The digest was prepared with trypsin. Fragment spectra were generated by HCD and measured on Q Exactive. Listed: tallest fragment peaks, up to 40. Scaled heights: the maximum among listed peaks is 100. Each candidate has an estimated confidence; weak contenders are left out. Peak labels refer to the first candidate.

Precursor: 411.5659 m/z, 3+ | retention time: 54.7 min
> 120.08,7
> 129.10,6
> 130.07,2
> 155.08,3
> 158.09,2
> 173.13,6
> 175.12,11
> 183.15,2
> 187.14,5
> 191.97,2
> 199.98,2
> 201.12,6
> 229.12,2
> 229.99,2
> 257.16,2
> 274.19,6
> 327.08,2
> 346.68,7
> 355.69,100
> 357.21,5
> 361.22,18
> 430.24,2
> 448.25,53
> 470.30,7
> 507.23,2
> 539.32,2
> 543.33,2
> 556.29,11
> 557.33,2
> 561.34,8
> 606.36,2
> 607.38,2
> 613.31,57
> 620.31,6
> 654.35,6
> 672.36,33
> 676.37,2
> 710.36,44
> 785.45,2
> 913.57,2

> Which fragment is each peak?
448.25 [y4] | 672.36 [b6] | 361.22 [y3] | 175.12 [y1] | 561.34 [y5] | 470.30 [b4] | 654.35 [b6-H2O] | 274.19 [y2] | 357.21 [b3] | 676.37 [y6] | 158.09 [y1-NH3] | 543.33 [y5-H2O] | 539.32 [b5-H2O] | 785.45 [b7] | 430.24 [y4-H2O] | 257.16 [y2-NH3] | 557.33 [b5]

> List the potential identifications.
KLDLSDLSSVR
Probability correct: 99%
Alternative assignments: n/a